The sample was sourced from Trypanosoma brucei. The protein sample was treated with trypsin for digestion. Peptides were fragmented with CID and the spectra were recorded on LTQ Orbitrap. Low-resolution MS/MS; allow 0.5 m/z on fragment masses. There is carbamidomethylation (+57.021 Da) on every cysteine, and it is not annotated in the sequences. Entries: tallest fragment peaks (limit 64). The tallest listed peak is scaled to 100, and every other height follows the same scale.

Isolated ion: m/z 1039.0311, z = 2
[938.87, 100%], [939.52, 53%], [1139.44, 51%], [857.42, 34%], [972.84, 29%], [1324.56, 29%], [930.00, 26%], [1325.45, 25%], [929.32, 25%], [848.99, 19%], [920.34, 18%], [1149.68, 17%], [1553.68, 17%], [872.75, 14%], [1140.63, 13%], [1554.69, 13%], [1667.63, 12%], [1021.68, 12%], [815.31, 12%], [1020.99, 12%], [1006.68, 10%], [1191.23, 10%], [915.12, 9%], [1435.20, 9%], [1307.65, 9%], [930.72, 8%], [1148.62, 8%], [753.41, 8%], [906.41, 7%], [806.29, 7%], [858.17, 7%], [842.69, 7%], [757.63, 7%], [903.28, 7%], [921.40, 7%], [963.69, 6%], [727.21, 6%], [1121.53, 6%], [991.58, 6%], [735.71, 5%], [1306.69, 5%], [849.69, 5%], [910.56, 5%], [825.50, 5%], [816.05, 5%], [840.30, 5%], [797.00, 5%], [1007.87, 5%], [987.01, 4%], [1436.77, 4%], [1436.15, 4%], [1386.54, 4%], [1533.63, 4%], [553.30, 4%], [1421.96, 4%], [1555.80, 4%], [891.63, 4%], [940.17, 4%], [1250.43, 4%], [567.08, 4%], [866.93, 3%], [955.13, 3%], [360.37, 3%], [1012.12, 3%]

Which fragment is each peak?
y6	727.21
y8	929.32
y10	1139.44
y12	1324.56
y14	1553.68
y17^2	938.87
b7	753.41
b11	1148.62
b16^2	857.42
b17^2	915.12
y10-H2O	1121.53
y11-NH3	1250.43
y12-H2O	1306.69
y17-H2O^2	930.00
a9	910.56
y10 M+1	1140.63
y12 M+1	1325.45
y14 M+1	1554.69

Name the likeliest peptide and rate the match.
LSPLLTQGQPISDHLIDDD
ID confidence: very high, 99%

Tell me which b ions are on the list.
b7, b11, b16 and b17.

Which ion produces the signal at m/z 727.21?
m/z 727.21 is assigned as y6, that is, the last 6 residues (HLIDDD), charge 1+.